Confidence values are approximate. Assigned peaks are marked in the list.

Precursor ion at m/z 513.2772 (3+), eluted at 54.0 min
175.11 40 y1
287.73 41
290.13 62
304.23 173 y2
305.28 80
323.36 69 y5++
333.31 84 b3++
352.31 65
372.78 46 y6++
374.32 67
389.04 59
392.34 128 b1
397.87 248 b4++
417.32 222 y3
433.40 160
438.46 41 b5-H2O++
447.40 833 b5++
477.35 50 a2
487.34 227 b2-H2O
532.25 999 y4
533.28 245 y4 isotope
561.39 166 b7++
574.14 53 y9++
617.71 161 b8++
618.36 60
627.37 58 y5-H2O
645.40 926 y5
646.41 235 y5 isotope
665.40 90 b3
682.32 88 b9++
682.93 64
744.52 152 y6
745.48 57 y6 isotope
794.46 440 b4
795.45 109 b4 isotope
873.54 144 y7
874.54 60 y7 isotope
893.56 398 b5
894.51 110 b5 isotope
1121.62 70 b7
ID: (+304.21)-SIC(+57.02)EVLDLER
Probability correct: 99%
Other candidates: -
Theoretical neutral mass: 1536.8124 Da
Error: -1.7 ppm
Matched intensity: 91%
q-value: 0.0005
Protein: Protein DEK (Dek, Q6AXS3)
Residues: 161-170
Measured neutral mass: 1536.810 Da
Residues the ladder does not order: I2-C3

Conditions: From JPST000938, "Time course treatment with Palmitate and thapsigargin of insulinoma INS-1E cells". The sample analysed here came from Rattus rattus. Sample details: material: INS-1E insulinoma cells; strain: INS-1E. Enzymatic digestion was performed using trypsin. Acquired on LTQ Orbitrap Velos with CID. Low-resolution MS/MS; allow 0.5 m/z on fragment masses.